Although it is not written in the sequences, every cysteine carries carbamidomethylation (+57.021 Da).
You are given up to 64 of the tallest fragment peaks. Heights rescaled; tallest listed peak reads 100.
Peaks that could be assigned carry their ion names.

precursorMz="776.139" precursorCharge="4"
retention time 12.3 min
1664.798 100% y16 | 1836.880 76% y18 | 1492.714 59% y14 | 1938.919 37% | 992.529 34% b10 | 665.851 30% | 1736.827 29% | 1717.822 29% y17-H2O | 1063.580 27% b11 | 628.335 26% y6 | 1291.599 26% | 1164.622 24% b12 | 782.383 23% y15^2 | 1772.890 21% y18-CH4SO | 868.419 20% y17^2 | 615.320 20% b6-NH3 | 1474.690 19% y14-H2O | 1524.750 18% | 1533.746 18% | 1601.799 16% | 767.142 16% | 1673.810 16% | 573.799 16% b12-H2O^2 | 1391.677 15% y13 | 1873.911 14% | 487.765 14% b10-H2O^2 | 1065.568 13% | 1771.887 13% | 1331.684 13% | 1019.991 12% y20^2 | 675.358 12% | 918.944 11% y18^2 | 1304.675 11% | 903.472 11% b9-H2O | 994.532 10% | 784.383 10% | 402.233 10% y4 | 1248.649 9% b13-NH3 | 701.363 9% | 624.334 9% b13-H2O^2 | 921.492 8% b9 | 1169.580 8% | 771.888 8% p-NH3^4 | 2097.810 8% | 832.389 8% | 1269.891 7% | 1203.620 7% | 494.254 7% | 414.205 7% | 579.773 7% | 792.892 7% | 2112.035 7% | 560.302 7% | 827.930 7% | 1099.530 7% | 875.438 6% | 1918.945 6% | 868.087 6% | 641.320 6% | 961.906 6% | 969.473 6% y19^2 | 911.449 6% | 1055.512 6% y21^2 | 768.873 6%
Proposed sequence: VQVHPATSTAATTTATATTGNSM[Oxidation]EKPEPASK (prob. 90%)
Modifications: oxidation on M23 | Molecular formula: C128H213N37O50S | Matched intensity: 58% | Cleavages seen: 12 of 30 | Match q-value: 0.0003 | Neutral mass: 3100.527 Da | Residues the ladder does not order: V1-T9, T19-K25, P26-E27, P28-K31

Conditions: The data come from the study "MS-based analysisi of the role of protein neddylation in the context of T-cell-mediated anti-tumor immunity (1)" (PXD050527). Sampled organism(s): Mus musculus. The sample: extract: SDS-PAGE lane, in-gel tryptic digest. Proteolysis: trypsin. Tandem mass spectra were obtained on timsTOF Pro.